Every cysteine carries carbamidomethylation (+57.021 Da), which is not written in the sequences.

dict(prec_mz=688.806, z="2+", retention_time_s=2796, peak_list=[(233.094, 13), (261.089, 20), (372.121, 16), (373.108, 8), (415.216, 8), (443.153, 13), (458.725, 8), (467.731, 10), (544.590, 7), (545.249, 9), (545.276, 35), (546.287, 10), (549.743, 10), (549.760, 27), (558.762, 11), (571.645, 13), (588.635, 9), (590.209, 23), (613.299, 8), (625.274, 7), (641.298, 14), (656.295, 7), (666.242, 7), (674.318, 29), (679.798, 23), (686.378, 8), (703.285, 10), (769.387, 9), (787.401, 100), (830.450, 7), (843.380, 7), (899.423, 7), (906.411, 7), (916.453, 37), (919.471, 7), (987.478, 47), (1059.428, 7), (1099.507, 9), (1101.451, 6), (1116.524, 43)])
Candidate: EMEAELENFHK
How sure: 99%
Modified residues: none | Formula: C59H89N15O21S | Calculated mass: 1375.6078 Da | Intensity explained: 72% | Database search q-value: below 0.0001 | Neutral mass: 1375.597 Da | Termini: one end was not made by the enzyme | Residues whose order the peaks leave open: E1-M2, N8-K11
Interpreted peaks: 545.276: y4; 674.318: y5; 787.401: y6; 916.453: y7; 458.725: y7^2; 987.478: y8; 1116.524: y9; 558.762: y9^2; 261.089: b2; 590.209: b5; 703.285: b6; 769.387: y6-18; 899.423: y7-17; 549.760: y9-18^2; 372.121: b3-18; 443.153: b4-18; 233.094: a2; 679.798: precursor-18^2

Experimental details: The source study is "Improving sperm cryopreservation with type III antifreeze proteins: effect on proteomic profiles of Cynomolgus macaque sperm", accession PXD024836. Sample details: organism: Macaca fascicularis; material: sperm. Protein cleavage by trypsin. The instrument in this experiment was timsTOF Pro.